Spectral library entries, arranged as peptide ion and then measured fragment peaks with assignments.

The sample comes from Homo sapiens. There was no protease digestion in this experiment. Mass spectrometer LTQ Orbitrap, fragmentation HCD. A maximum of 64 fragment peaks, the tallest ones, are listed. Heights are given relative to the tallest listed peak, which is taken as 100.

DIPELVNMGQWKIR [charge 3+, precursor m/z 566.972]
(110.071 18)
(120.080 26)
(129.102 34)
(136.075 37)
(141.102 8)
(159.091 11) <W immonium>
(175.118 13) <y1>
(178.244 8)
(182.080 10)
(185.164 12)
(199.107 31)
(201.123 100) <a2>
(215.138 11)
(227.102 52)
(229.117 10) <b2>
(229.154 8)
(271.673 7)
(288.201 10) <y2>
(318.792 8)
(327.202 7) <internal LVN>
(336.802 7)
(340.185 29) <internal IPE>
(382.272 21)
(400.283 28)
(416.295 10) <y3>
(436.993 7)
(439.257 8)
(459.752 7) <y7 2+>
(464.987 7)
(490.932 29) <y12 3+>
(509.018 8)
(510.018 12)
(512.006 12)
(516.771 14) <y8 2+>
(549.334 12)
(553.296 11) <internal PELVN>
(570.332 11)
(602.375 22) <y4>
(622.848 26) <y10 2+>
(630.354 18)
(655.426 7)
(678.866 7)
(683.417 21)
(687.371 22) <y11 2+>
(700.919 11)
(714.918 20)
(735.896 28) <y12 2+>
(743.439 14)
(757.462 12)
(771.457 13)
(787.456 37) <y6>
(792.982 7)
(796.500 17)
(806.979 10)
(836.441 15)
(854.456 13)
(906.500 26)
(918.495 20) <y7>
(925.529 8)
(953.520 10)
(959.565 8)
(1032.537 46) <y8>
(1131.604 19) <y9>
(1244.695 10) <y10>
Conf.: 99%